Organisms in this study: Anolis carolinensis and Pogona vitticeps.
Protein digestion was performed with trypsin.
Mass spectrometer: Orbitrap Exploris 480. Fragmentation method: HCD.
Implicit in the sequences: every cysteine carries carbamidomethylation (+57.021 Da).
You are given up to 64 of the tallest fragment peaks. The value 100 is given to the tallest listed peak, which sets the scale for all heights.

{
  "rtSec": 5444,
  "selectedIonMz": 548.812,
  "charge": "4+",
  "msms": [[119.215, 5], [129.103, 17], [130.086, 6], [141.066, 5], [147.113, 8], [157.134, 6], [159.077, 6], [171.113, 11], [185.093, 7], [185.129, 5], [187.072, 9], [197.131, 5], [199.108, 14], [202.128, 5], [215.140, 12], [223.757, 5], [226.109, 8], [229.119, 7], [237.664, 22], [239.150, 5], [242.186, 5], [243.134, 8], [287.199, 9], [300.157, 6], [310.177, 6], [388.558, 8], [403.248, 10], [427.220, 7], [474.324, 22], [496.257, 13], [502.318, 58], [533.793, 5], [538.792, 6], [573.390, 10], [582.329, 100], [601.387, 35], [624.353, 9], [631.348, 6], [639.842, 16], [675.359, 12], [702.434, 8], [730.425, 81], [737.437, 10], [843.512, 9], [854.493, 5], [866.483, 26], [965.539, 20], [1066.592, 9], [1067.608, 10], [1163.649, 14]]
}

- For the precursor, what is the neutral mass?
  2191.219 Da, where the mass equals 4 times (m/z − 1.00728).

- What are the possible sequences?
  VRFVVELADPTVELKWYK [99%]

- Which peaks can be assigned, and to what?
  147.113 (y1 +K), 310.177 (y2 +Y), 496.257 (y3 +W), 624.353 (y4 +K), 737.437 (y5 +L), 866.483 (y6 +E), 965.539 (y7 +V), 1066.592 (y8 +T), 533.793 (y8^2+), 1163.649 (y9 +P), 582.329 (y9^2+), 388.558 (y9^3+), 639.842 (y10^2+ +D), 675.359 (y11^2+ +A), 403.248 (b3 +VRF), 202.128 (b3^2+), 502.318 (b4 +V), 601.387 (b5 +V), 730.425 (b6 +E), 843.512 (b7 +L), 129.103 (y1-18), 130.086 (y1-17), 239.150 (b2-17), 474.324 (a4), 573.390 (a5), 702.434 (a6), 157.134 (int. LA-28), 159.077 (int. AD-28), 171.113 (int. PT-28), 185.129 (int. LA), 187.072 (int. AD), 199.108 (int. PT), 215.140 (int. EL-28), 229.119 (int. VE), 242.186 (int. LK), 243.134 (int. EL), 300.157 (int. LAD), 427.220 (int. PTVE)